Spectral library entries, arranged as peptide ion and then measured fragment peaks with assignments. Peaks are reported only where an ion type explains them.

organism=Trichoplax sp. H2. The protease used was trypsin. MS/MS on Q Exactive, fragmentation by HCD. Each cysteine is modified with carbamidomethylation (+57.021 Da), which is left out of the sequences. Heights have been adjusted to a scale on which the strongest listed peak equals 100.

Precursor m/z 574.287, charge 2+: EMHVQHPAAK
84.081	43	K-NH3 immonium
110.071	82	H immonium
129.102	85	y_1-H2O
130.086	13	y_1-NH3
147.113	16	y_1
218.150	47	y_2
233.095	13	a_2
240.133	16	int(PAA)
365.194	13	int(HVQ)
380.138	47	b_3-H2O
386.240	100	y_4
398.148	61	b_3
444.246	62	y_8^2+
456.711	10	b_8-H2O^2+
565.285	14	precursor-H2O^2+
625.276	14	b_5
651.358	16	y_6
744.328	12	b_6-H2O
750.419	37	y_7
Reliability: 0.99

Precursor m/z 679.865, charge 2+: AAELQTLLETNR
101.071	23	Q immonium
115.087	18	a_2
143.081	81	b_2
158.092	16	y_1-NH3
175.119	28	y_1
215.138	20	int(TL)
242.149	27	int(LQ)
272.123	76	b_3
385.210	21	b_4
519.251	54	y_4
632.332	27	y_5
745.414	28	y_6
846.463	100	y_7
974.513	63	y_8
Reliability: 0.99

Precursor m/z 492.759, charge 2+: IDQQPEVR
70.066	8	P immonium
72.082	9	V immonium
84.045	17	E-H2O immonium
86.097	100	L/I immonium
88.040	7	D immonium
101.071	22	Q immonium
102.055	7	E immonium
175.119	16	y_1
201.124	12	a_2
229.118	9	b_2
244.092	7	int(DQ)
250.645	3	y_4^2+
257.124	4	int(QQ)
274.187	19	y_2
369.700	8	y_6-H2O^2+
500.283	44	y_4
628.339	8	y_5
756.397	6	y_6
871.427	3	y_7
Reliability: 0.99

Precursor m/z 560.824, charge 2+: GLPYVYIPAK
84.081	10	K-NH3 immonium
86.097	91	L/I immonium
129.102	27	y_1-H2O
130.086	11	y_1-NH3
136.076	100	Y immonium
143.118	26	a_2
147.112	18	y_1
171.112	5	b_2
201.123	31	y_2-NH3
315.202	53	y_3
360.190	5	int(PYV)
428.285	4	y_4
475.771	22	y_8^2+
523.254	11	int(PYVY)
591.347	11	y_5
675.354	28	b_6-H2O
690.416	22	y_6
853.480	12	y_7
Reliability: 0.99

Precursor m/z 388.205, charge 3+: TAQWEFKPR
84.045	53	E-H2O immonium
84.081	44	K-NH3 immonium
101.071	44	Q immonium
102.056	17	E immonium
120.081	37	F immonium
145.097	100	a_2
155.081	8	b_2-H2O
159.092	38	W immonium
173.091	24	b_2
175.119	26	y_1
272.171	53	y_2
329.687	8	y_5-H2O^2+
400.263	14	y_3
431.732	19	y_6^2+
486.755	27	y_7-H2O^2+
487.252	38	y_7-NH3^2+
547.333	38	y_4
676.376	30	y_5
862.449	20	y_6
Reliability: 0.99